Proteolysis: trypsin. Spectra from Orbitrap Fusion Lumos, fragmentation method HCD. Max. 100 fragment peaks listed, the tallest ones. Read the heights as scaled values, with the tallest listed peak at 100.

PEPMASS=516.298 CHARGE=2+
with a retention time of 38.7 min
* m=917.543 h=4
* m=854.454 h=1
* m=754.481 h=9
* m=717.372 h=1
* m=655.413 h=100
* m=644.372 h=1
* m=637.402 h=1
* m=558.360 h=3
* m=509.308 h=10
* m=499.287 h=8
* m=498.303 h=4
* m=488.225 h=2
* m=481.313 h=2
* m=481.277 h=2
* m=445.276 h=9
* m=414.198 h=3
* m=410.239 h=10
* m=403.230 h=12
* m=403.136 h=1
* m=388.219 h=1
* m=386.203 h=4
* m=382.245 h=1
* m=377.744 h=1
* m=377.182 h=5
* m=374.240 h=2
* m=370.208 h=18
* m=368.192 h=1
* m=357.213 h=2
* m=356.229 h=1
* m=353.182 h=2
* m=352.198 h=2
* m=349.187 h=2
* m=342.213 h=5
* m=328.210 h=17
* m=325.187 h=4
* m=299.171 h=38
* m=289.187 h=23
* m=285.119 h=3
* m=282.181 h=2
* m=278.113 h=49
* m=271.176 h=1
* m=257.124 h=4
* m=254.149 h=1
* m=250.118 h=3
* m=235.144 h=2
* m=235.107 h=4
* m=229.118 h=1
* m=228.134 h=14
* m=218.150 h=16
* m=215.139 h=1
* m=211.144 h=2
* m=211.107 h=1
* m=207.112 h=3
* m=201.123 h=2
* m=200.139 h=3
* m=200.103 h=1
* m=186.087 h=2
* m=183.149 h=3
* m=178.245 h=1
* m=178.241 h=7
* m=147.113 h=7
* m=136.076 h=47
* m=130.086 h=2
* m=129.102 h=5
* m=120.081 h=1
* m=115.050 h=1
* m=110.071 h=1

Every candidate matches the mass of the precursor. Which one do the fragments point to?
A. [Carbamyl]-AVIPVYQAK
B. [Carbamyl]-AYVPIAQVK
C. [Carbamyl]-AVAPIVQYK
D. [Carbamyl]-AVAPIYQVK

B, which is [Carbamyl]-AYVPIAQVK. Matching b and y ions: 4 for A, 12 for B, 3 for C and 4 for D.

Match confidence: 0.85
Peak labels: 147.113 y1 +K; 374.240 y3 +QV; 445.276 y4 +A; 558.360 y5 +I; 655.413 y6 +P; 328.210 y6++; 754.481 y7 +V; 377.744 y7++; 917.543 y8 +Y; 115.050 b1 +[Carbamyl]-A; 278.113 b2 +Y; 377.182 b3 +V; 129.102 y1-H2O; 130.086 y1-NH3; 356.229 y3-H2O; 357.213 y3-NH3; 250.118 a2; 349.187 a3; 183.149 int. PI-CO; 200.103 int. AQ; 200.139 int. QV-CO; 211.144 int. PI; 228.134 int. QV; 282.181 int. PIA; 299.171 int. AQV; 410.239 int. PIAQ; 509.308 int. PIAQV; 136.076 Y immonium